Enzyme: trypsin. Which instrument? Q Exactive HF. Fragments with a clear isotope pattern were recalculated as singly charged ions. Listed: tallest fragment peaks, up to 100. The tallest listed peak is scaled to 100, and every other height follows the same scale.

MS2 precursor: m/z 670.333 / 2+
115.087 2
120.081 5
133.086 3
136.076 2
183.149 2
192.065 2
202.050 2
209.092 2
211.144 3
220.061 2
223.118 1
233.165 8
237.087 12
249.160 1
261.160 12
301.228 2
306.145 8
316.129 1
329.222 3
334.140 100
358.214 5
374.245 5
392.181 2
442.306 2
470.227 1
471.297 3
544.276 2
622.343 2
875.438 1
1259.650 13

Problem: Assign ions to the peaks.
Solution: 120.081 immonium F, 136.076 immonium Y, 183.149 int. PL-CO, 211.144 int. PL, 233.165 a2, 237.087 y1, 261.160 b2, 316.129 y2-H2O, 334.140 y2, 374.245 b3, 392.181 int. LYD, 544.276 y4, 875.438 b8-H2O

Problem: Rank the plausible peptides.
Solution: FLLYDGSPLPW(diox)
Posterior probability: 0.90
Not ruled out: nothing close